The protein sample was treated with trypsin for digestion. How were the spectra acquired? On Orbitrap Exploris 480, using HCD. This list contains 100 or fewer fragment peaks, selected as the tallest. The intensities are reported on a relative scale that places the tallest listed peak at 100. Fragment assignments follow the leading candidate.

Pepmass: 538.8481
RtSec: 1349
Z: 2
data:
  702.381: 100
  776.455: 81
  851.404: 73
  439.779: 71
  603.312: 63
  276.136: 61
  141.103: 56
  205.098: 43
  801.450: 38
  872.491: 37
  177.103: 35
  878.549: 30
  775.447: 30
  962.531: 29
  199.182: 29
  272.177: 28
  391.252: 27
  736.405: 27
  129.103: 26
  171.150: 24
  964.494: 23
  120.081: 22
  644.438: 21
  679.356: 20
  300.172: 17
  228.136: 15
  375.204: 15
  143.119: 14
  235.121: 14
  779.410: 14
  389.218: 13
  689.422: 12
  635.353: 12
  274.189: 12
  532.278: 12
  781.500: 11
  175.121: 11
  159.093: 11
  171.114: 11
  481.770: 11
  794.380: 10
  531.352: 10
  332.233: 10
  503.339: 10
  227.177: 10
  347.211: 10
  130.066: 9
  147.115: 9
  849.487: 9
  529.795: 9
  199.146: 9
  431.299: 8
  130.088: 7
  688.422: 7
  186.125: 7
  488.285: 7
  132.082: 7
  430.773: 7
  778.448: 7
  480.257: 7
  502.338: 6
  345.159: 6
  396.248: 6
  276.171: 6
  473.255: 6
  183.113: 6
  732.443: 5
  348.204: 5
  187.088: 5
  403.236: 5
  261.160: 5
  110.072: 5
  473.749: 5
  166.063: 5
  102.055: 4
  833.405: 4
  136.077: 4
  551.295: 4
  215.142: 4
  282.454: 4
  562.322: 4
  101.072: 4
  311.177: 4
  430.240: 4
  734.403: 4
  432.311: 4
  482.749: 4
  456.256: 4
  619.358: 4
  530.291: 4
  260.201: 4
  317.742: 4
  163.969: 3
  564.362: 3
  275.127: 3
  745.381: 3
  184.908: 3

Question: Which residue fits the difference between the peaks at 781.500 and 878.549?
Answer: The two peaks differ by 97.049; this matches proline (P), residue mass 97.053.

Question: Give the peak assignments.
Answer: y1 +K 147.115; y2 +L 260.201; y5 +TLG 531.352; y6 +L 644.438; y7 +H 781.500; y7²⁺ 391.252; y8 +P 878.549; y8²⁺ 439.779; b2 +VV 199.146; y1-H2O 129.103; y1-NH3 130.088; y8-H2O²⁺ 430.773; a2 171.150; Imm-H 110.072

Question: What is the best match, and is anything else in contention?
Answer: {"VVPHLTLGLK": 0.99}
Probable second peptide in the scan: GFAVVAEEVR, charge 2, m/z 538.79; its peaks: y1 175.121; b2 205.098; y2 274.189; b3 276.136; b4 375.204; y4 532.278; y5 603.312; y6 702.381; y7 801.450; y8 872.491